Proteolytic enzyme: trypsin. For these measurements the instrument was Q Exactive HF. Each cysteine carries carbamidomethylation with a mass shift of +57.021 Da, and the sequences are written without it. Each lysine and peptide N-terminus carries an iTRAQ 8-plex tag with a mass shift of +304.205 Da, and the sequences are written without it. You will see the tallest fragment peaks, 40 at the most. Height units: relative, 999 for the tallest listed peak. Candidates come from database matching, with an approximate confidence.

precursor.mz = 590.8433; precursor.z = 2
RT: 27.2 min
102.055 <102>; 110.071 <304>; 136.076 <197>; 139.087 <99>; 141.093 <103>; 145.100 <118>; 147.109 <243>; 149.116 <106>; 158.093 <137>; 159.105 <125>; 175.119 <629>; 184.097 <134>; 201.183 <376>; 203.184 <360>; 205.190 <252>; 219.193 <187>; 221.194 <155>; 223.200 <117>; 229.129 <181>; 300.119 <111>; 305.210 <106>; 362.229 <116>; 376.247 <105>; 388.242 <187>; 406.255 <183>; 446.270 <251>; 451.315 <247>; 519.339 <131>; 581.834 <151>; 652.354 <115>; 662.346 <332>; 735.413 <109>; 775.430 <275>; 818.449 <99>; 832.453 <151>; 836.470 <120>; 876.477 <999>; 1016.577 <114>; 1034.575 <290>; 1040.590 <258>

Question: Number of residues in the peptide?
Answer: Number of residues: 8.

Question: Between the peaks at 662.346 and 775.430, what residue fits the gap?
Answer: Spacing 113.084 -> leucine or isoleucine (L/I), residue mass 113.084.

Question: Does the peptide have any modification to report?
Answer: The answer is no.

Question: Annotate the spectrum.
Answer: 175.12 is y1, 446.27 is y4, 662.35 is y6, 775.43 is y7, 406.26 is b1, 519.34 is b2, 735.41 is b4, 836.47 is b5, 158.09 is y1-17, 229.13 is y2-17, 818.45 is b5-18, 581.83 is precursor-18^2+, 102.06 is E immonium, 305.21 is intact tag

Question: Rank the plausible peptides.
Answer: {"TISETVAR": "99%"}

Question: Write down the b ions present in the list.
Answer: b1, b2, b4 and b5.

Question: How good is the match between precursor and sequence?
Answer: A theoretical m/z of 590.8456 puts the error at -3.9 ppm.